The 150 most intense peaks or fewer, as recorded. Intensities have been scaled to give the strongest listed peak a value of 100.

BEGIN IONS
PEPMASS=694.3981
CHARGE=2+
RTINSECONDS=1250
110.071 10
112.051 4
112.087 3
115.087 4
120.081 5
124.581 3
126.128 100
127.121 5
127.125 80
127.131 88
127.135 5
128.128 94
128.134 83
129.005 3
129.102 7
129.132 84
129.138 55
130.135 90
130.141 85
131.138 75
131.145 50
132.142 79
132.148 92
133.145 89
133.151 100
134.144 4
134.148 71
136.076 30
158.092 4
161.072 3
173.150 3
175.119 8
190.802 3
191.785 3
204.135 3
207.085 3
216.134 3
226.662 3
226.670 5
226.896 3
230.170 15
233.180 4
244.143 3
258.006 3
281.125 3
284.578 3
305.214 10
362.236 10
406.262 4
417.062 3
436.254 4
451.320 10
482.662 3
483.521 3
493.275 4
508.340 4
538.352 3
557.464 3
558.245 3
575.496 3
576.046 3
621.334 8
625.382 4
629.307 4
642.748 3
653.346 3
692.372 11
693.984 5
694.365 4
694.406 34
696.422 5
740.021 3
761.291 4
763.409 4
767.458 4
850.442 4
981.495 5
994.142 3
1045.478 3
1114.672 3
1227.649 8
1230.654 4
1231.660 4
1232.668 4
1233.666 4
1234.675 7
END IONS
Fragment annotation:
- y1+, 451.32
- y2+, 538.35
- y3+, 625.38
- y4+, 696.42
- y5+, 767.46
- b1+, 362.24
- b2+, 493.28
- b3+, 621.33
- b4+, 692.37
- b5+, 763.41
- b6+, 850.44
- intact tag, 305.21
- reporter ion, 126.13
- reporter ion, 127.12
- reporter ion, 127.13
- reporter ion, 127.13
- reporter ion, 127.14
- reporter ion, 128.13
- reporter ion, 128.13
- reporter ion, 129.13
- reporter ion, 129.14
- reporter ion, 130.14
- reporter ion, 130.14
- reporter ion, 131.14
- reporter ion, 131.15
- reporter ion, 132.14
- reporter ion, 132.15
- reporter ion, 133.15
- reporter ion, 133.15
- reporter ion, 134.14
- reporter ion, 134.15
What it could be:
  [+304.2071]-GMQAASSK[+304.2071]: 99%
Elemental formula: C46[13C]14H104N12[15N]4O18S | Theoretical neutral mass: 1386.7786 Da | Precursor mass error: +2.2 ppm | Bond coverage: 7 of 7 | Protein match: Splicing regulator SDE2 (SDE2, Q6IQ49) | Residues: 174-181 | Order taken from the database: none

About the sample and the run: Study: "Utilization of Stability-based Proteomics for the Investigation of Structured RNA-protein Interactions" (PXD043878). Sampled organism(s): Homo sapiens. Experimental condition: strain: LNCaP; material: nuclear lysate. Cleavage enzyme: trypsin. MS2 spectra: HCD, acquired on Orbitrap Exploris 480.